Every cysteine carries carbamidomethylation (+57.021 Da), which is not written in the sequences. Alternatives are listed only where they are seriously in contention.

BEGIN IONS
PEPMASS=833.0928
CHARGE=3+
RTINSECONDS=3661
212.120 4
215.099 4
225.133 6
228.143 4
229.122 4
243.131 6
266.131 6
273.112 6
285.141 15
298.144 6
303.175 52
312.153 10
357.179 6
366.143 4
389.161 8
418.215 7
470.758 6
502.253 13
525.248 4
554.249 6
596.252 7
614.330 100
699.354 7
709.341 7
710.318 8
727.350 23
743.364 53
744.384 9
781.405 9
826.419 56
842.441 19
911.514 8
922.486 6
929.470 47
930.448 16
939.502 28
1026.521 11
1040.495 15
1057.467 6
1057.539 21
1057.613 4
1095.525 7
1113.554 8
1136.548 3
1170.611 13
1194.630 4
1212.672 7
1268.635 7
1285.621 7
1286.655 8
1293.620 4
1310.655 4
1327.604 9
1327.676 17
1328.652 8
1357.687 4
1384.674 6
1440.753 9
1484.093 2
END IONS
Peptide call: FHQNSLVISSVDIQSVEPVDQR 99%
Modified residues: none
Elemental formula: C108H173N31O37
Precursor error: -1.7 ppm
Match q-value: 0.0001
Observed mass: 2496.257 Da
Residues the ladder does not order: F1-L6, P18-D20, Q21-R22
Fragment matches: y2 = 303.175; int PVD = 312.153; int DIQ = 357.179; b5-H2O = 596.252; y5 = 614.330; a6 = 699.354; b6-H2O = 709.341; b6-NH3 = 710.318; b6 = 727.350; y6 = 743.364; b7 = 826.419; y7 = 842.441; a8 = 911.514; b8-NH3 = 922.486; y8 = 929.470; b8 = 939.502; b9 = 1026.521; y9-NH3 = 1040.495; y9 = 1057.539; b10 = 1113.554; y10 = 1170.611; b11-H2O = 1194.630; y11-NH3 = 1268.635; y11 = 1285.621; b12-NH3 = 1310.655; b12 = 1327.676; b13 = 1440.753

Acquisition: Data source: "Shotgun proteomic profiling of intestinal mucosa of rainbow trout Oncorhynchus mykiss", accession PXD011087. The sample was sourced from Oncorhynchus mykiss. The sample: material: posterior intestinal mucosa; treatment: Yersinia ruckeri biotype 1 (CSF007-82) bath exposure; time: 3 days post exposure; extract: FASP tryptic digest. The enzyme used for digestion was trypsin. What were the spectra measured on? TripleTOF 5600.